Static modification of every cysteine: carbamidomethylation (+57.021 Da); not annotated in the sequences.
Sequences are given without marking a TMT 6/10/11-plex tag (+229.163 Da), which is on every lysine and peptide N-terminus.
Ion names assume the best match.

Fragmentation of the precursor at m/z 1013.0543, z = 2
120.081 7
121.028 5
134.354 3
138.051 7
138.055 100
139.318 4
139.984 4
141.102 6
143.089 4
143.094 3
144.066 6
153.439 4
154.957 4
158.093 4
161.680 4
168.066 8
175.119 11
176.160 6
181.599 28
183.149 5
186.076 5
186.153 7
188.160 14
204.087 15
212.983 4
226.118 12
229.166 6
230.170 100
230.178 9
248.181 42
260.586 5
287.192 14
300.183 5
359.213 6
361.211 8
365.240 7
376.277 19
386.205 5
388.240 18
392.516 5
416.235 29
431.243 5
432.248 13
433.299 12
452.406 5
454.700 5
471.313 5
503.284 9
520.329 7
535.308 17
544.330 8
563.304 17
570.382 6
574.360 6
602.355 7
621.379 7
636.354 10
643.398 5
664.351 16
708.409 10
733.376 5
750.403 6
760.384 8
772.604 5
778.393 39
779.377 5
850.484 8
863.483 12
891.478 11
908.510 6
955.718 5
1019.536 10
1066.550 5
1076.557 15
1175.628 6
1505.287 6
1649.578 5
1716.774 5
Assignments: 376.277 is y1 +K, 433.299 is y2 +G, 520.329 is y3 +S, 621.379 is y4 +T, 708.409 is y5 +S, 850.484 is y7 +AA, 287.192 is b1 +G, 416.235 is b2 +E, 563.304 is b3 +F, 664.351 is b4 +T, 778.393 is b5 +N, 891.478 is b6 +L, 1019.536 is b7 +Q, 1076.557 is b8 +G, 1175.628 is b9 +V, 760.384 is b5-H2O, 388.240 is a2, 535.308 is a3, 636.354 is a4, 750.403 is a5, 863.483 is a6, 120.081 is immonium F, 230.170 is whole tag
Candidate peptides: {"GEFTNLQGVAASTSGK": "99%"}
Modified residues: only the fixed ones; Elemental formula: C82[13C]8H147N21[15N]2O29; Precursor mass error: -0.2 ppm; Bond coverage: 14 of 15; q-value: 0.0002; Source protein: Tripartite motif-containing protein 2 (Trim2, D3ZQG6); Residues: 484-499; Organism: Rattus norvegicus; Observed mass: 2024.094 Da; Residues the ladder does not order: none

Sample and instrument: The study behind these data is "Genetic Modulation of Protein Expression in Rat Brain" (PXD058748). Sample source (organism): Rattus norvegicus. Sample details: material: whole brain. enzyme=trypsin. The peptide ions were fragmented by HCD; the mass spectrometer was Orbitrap Fusion.